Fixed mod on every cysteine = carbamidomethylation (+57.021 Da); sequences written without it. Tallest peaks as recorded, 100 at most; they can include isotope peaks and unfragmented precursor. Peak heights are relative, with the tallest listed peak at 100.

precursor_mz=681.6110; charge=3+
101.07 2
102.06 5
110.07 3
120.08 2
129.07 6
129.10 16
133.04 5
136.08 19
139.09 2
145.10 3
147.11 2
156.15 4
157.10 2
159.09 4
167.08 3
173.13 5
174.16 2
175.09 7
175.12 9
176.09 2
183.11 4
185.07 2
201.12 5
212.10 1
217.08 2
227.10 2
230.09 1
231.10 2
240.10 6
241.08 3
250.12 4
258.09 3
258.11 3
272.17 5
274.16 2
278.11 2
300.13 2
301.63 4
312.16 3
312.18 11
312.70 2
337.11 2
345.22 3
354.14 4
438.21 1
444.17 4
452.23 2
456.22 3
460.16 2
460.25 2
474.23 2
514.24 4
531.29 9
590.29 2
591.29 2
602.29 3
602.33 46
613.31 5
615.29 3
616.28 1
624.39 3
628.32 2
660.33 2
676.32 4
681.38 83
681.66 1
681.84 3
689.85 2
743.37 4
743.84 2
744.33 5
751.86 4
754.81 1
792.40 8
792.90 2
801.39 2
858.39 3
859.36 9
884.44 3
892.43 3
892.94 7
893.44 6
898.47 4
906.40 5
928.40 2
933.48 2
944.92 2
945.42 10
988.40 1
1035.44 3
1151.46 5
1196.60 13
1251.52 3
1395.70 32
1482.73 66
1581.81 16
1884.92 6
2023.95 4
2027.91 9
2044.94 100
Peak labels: 175.12: y1 +R; 312.18: y2 +H; 514.24: y4 +SD; 613.31: y5 +V; 858.39: y7 +NM; 945.42: y8 +S; 754.81: y13 2+; 258.11: b2 +EQ; 928.40: y8-NH3; 240.10: b2-H2O; 241.08: b2-NH3; 354.14: b3-H2O; 102.06: a1; 101.07: imm. Q; 110.07: imm. H; 136.08: imm. Y
Call: EQNYSDDM(+15.99)VSNMVSDHR
Chance of being right: 0.90
PTMs: oxidation on M8; Formula: C80H123N25O34S2; Calculated monoisotopic mass: 2041.8106 Da; Backbone bonds with an ion: 8 of 16; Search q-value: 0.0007; Order not fixed by the main ion series: E1-Q2, N3-Y4, S5-V9, N11-M12, S14-D15

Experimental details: Sampled organism(s): Xenopus laevis. Conditions of this sample: material: calvaria bone (frontoparietal); time: stage NF60 (metamorphic tadpole). Digestion was done with trypsin. Instrument = Q Exactive HF-X. The software merged each recognised isotope cluster into one peak at charge 1.